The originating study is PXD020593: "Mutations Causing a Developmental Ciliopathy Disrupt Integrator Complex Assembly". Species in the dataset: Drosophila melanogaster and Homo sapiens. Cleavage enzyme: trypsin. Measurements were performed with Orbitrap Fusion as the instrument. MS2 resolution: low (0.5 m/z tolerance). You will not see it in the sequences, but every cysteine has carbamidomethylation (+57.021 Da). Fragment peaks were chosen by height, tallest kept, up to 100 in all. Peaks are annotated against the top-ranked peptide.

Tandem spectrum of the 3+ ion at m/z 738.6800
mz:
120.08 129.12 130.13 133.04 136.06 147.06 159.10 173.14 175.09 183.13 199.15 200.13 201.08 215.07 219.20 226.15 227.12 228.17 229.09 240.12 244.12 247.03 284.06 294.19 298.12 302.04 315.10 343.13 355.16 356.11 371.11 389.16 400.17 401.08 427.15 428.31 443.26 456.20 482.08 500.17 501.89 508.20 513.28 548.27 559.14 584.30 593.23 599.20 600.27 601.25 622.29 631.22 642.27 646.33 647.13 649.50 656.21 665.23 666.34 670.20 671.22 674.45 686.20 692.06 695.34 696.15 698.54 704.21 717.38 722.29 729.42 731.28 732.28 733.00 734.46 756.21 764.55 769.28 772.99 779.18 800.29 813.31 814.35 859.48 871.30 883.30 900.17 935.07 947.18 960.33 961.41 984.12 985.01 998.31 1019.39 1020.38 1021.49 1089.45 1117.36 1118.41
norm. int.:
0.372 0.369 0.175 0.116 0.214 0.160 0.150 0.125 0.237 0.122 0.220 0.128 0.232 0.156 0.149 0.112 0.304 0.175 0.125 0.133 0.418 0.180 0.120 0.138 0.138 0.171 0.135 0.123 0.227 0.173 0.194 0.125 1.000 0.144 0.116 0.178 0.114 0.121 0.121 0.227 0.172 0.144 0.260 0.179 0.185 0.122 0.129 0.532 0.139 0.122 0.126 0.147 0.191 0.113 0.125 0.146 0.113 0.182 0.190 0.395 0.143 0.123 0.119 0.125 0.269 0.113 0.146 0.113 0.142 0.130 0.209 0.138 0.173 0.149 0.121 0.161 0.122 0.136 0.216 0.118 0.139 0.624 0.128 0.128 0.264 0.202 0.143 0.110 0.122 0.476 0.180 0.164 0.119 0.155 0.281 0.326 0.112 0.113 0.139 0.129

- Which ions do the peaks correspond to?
  147.06 is y1 +K, 244.12 is y2 +P, 599.20 is y5 +PEE, 670.20 is y6 +A, 769.28 is y7 +V, 883.30 is y8 +N, 998.31 is y9 +D, 800.29 is b8, 871.30 is b9 +A, 501.89 is b10(2+) +M, 1117.36 is b11 +D, 559.14 is b11(2+), 666.34 is b13(2+) +VD, 772.99 is b15(2+) +NV, 600.27 is y5 iso1, 671.22 is y6 iso1

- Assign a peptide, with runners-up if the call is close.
  1) SAEKPTDAAMDVDNVAPEEPK - 99%

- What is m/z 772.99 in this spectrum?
  The annotation at m/z 772.99 is b15(2+), which stands for the first 15 residues (SAEKPTDAAMDVDNV), charge 2+.